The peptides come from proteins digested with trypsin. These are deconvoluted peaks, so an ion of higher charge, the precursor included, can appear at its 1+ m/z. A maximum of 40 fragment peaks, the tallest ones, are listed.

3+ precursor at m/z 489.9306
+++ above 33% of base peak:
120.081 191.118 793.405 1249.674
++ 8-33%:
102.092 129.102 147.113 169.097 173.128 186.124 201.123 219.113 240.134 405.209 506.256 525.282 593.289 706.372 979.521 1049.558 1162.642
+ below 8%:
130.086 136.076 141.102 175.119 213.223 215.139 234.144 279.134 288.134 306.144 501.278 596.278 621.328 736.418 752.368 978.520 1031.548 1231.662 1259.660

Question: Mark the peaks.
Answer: 147.113: y(1), 234.144: y(2), 405.209: y(4), 506.256: y(5), 593.289: y(6), 706.372: y(7), 793.405: y(8), 978.520: y(9), 1049.558: y(10), 525.282: y(10)^2, 1162.642: y(11), 1249.674: y(12), 219.113: b(2), 306.144: b(3), 129.102: y(1)-H2O, 130.086: y(1)-NH3, 1031.548: y(10)-H2O, 1231.662: y(12)-H2O, 288.134: b(3)-H2O, 191.118: a(2), 173.128: internal SL-CO, 201.123: internal SL, 120.081: F immonium

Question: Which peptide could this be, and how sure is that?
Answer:
1. AFSLAK(+57.02)SLSTGNSK (strong, 90%)

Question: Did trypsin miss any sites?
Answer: It has none.